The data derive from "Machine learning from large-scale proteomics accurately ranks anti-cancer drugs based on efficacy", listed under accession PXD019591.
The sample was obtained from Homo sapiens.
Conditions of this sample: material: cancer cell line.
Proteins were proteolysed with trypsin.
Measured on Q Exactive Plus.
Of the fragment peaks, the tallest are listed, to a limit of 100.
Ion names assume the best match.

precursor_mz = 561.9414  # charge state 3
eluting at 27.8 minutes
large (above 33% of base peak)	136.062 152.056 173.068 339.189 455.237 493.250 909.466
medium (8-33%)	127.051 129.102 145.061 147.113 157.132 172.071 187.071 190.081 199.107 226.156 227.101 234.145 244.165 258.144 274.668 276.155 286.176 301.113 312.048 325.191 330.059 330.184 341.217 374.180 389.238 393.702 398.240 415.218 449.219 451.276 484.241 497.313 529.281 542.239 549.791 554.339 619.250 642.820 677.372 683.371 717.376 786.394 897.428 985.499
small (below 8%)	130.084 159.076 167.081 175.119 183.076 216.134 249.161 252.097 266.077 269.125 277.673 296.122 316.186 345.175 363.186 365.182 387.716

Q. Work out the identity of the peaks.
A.
129.102 y1-18
130.084 y1-17
147.113 y1
226.156 y2-18
244.165 y2
274.668 b5-98^2+
339.189 b6-98^2+
341.217 y3
387.716 b7-98^2+
398.240 y4
451.276 b4-98
455.237 y9^2+
497.313 y5
529.281 prec-98^3+
677.372 b6-98
683.371 y7
909.466 y9

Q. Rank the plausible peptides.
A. RKPS(ph)PEPEGEVGPPK
Match confidence: 99%
Lower-ranked matches: none in contention

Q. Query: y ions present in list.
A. y1, y2, y3, y4, y5, y7 and y9.

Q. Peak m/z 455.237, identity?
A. m/z 455.237 represents y9^2+, namely the last 9 residues (PEGEVGPPK), charge 2+.

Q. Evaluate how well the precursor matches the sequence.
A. By calculation the m/z is 561.9416, which means an error of -0.3 ppm.